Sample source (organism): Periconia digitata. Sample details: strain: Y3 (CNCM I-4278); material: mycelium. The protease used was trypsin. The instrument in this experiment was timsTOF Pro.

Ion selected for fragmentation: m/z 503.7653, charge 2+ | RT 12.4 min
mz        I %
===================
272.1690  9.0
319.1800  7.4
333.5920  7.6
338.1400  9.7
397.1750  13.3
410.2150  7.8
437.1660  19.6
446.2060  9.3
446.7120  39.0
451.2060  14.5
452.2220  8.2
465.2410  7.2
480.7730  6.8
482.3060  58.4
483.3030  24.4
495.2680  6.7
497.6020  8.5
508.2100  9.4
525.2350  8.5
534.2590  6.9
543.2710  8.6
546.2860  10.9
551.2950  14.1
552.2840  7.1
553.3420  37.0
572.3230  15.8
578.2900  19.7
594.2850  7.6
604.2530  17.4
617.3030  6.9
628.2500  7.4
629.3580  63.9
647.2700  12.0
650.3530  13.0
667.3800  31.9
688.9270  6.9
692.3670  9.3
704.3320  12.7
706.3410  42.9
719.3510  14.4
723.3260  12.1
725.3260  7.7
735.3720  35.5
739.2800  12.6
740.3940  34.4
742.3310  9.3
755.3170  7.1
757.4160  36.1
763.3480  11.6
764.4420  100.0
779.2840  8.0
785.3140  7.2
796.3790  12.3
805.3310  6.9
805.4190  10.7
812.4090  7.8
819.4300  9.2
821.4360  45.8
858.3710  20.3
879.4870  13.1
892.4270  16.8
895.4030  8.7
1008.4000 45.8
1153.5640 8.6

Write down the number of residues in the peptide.
11 residues in total.

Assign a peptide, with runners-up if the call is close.
- GAGGPNAPIPR (high)

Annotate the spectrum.
272.1690: y2+; 437.1660: b6-NH3+; 482.3060: y4+; 495.2680: p-NH3++; 508.2100: b7-NH3+; 525.2350: b7+; 553.3420: y5+; 650.3530: y6-NH3+; 667.3800: y6+; 735.3720: b9+; 764.4420: y7+

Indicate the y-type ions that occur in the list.
y2, y4, y5, y6 and y7.

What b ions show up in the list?
b7 and b9.